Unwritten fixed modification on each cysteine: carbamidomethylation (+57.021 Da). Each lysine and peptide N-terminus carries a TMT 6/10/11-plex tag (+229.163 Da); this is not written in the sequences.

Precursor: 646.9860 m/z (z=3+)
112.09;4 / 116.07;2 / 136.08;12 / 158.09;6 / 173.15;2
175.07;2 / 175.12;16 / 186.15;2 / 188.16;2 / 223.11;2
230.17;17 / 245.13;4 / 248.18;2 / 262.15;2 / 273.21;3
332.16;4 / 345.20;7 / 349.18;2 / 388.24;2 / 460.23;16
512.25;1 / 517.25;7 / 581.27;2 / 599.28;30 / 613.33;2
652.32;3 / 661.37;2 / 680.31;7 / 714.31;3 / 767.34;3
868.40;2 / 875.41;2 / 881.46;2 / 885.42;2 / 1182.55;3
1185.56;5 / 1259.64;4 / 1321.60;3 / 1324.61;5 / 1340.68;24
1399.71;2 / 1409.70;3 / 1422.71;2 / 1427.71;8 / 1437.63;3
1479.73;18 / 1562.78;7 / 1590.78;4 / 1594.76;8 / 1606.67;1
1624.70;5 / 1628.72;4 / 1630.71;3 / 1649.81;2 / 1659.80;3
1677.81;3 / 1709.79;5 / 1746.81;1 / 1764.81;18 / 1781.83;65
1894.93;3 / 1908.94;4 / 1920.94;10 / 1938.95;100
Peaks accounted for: 112.09 (Imm-R-17); 136.08 (Imm-Y); 158.09 (y1-17); 175.07 (SS internal); 175.12 (y1); 230.17 (intact tag); 245.13 (y2-17); 262.15 (y2); 332.16 (y3-17); 345.20 (b1); 349.18 (y3); 460.23 (b2); 512.25 (y4); 517.25 (b3); 581.27 (y5-18); 599.28 (y5); 613.33 (b7^2+); 652.32 (a4); 661.37 (STKD internal); 680.31 (b4); 714.31 (y6); 767.34 (b5); 1259.64 (y9); 1340.68 (b8); 1399.71 (a9); 1409.70 (b9-18); 1422.71 (y10); 1427.71 (b9); 1479.73 (y11); 1562.78 (a10); 1590.78 (b10); 1594.76 (y12); 1649.81 (a11); 1659.80 (b11-18); 1677.81 (b11); 1938.95 (precursor)
Peptide matches: {"DDGYSTKDSYSSR": 0.99}
Formula: C76[13C]8H129N19[15N]2O31
Calculated monoisotopic mass: 1937.9372 Da
Matched intensity: 68%
Cleavages seen: 11 of 12
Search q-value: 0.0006
Precursor neutral mass: 1937.936 Da
Residues the ladder does not order: T6-K7

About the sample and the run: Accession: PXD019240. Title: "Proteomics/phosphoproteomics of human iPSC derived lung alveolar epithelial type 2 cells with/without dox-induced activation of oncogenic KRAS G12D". Sample source (organism): Homo sapiens. Sample details: strain: iPSC line with NKX2-1 GFP and SFTPC tdTomato reporters; material: iPSC-derived alveolar epithelial type 2 cells; genotype: doxycycline-inducible KRAS G12D in AAVS1; extract: whole proteome; tmt mix: doxycycline vs vehicle. The proteins were cleaved with trypsin. Analysis was carried out on Q Exactive HF-X. Fragments with a clear isotope pattern were recalculated as singly charged ions.